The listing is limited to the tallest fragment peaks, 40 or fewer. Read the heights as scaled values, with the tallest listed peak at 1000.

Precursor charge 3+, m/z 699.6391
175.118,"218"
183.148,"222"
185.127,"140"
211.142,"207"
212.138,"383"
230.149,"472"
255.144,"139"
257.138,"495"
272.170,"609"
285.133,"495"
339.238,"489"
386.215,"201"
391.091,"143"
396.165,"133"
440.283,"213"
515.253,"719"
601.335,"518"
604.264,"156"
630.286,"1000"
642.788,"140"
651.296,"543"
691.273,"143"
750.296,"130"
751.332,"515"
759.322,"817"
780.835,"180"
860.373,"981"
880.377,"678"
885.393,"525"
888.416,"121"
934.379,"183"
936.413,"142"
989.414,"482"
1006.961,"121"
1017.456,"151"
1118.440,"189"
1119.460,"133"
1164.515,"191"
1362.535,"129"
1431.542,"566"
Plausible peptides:
  KTPIKS[+79.9663]EDEETEDENPR (0.98)
Chemical formula: C82H134N23O39P | Error: +0.4 ppm | Share of listed intensity explained: 64% | Measured neutral mass: 2095.895 Da
Peak labels: y1 = 175.12; internal PI-CO = 183.15; internal PI = 211.14; b2-H2O = 212.14; b2 = 230.15; y2-NH3 = 255.14; y2 = 272.17; internal PIK = 339.24; y3 = 386.22; b4 = 440.28; y4 = 515.25; y5 = 630.29; internal PIKS[+79.9663]ED = 750.30; y6 = 759.32; y7 = 860.37; y15-H3PO4++ = 885.39; y15++ = 934.38; y8 = 989.41; y9 = 1118.44; y9 isotope = 1119.46; y11 = 1362.54; y12-H3PO4 = 1431.54

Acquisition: Sample: Xenopus tropicalis. Recorded for this sample: material: whole embryo lysate, soluble fraction; genotype: wild type; treatment: uninjected control; time: stage 10. The measurements were made on LTQ Orbitrap Elite.